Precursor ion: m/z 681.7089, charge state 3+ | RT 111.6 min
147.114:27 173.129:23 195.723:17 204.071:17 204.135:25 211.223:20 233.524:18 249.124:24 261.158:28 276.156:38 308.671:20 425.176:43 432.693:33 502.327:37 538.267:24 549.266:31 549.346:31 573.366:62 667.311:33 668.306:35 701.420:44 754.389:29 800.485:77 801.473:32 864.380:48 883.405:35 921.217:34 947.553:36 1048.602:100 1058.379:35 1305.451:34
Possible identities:
1. DTHALEQSLTFVQALIEK, 0.90
Mods: none
Theoretical neutral mass: 2042.0684 Da
Precursor mass error: +17.8 ppm
Matched intensity: 57%
Bonds covered: 11 of 17
From protein: Metabotropic glutamate receptor 4 (Grm4, Q68EF4)
Protein's organism: Mus musculus
Neutral mass: 2042.105 Da
Peak identities: 147.114 y1 | 276.156 y2 | 502.327 y4 | 573.366 y5 | 701.420 y6 | 800.485 y7 | 947.553 y8 | 1048.602 y9 | 425.176 b4 | 538.267 b5 | 667.311 b6 | 864.380 b8-H2O | 432.693 b8-H2O++ | 249.124 internal TF

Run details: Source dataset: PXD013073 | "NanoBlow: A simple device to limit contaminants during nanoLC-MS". Species of origin: Mus musculus. Conditions of this sample: material: brain tryptic digest; dose: 100 ng peptide injected. Digestion: trypsin. Run on Q Exactive, fragmented with HCD.